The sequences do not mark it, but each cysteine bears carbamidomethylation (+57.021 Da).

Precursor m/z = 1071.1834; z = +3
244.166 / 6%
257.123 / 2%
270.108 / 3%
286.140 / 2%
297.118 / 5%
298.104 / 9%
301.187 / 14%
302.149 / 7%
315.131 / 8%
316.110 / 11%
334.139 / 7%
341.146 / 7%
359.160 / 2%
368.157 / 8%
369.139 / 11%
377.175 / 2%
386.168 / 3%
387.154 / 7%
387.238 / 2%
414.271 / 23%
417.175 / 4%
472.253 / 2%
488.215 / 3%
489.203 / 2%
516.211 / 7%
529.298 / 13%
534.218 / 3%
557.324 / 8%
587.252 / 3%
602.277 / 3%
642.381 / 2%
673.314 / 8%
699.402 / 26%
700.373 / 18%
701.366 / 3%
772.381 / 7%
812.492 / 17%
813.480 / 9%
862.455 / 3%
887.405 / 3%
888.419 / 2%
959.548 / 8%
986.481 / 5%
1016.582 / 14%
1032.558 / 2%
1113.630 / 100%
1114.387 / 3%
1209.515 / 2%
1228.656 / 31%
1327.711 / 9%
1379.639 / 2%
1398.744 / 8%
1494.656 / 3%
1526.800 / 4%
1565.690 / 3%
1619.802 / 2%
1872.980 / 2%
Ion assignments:
| m/z | ion |
|---|---|
| 244.17 | y(2) |
| 301.19 | y(3) |
| 414.27 | y(4) |
| 529.30 | y(5) |
| 642.38 | y(6) |
| 699.40 | y(7) |
| 812.49 | y(8) |
| 959.55 | y(9) |
| 1016.58 | y(10) |
| 1113.63 | y(11) |
| 557.32 | y(11)²⁺ |
| 1228.66 | y(12) |
| 1327.71 | y(13) |
| 1398.74 | y(14) |
| 1526.80 | y(16) |
| 316.11 | b(3) |
| 387.15 | b(4) |
| 534.22 | b(5) |
| 298.10 | b(3)-H2O |
| 369.14 | b(4)-H2O |
| 516.21 | b(5)-H2O |
| 587.25 | b(6)-H2O |
| 270.11 | DPG internal |
| 286.14 | AVD internal |
| 302.15 | PGF internal |
| 334.14 | N[Deamidated]AF internal |
| 417.18 | DPGF internal |
| 472.25 | PGFLG internal |
Candidate peptides:
1) EAN[Deamidated]AFADYTEVKDTEGAAVDPGFLGLDIGPK (55%)
2) something unlisted (45%)

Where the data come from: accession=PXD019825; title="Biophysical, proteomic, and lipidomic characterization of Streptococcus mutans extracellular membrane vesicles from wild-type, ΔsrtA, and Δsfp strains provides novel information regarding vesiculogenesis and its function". The sample derives from Streptococcus mutans serotype C. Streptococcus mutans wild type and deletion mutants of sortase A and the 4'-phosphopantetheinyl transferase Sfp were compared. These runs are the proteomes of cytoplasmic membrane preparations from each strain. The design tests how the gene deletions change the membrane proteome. The sample: material: cytoplasmic membrane; medium: Terleckyj defined medium; genotype: srtA deletion. Proteins were cut into peptides with trypsin. Instrument of acquisition: Q Exactive HF.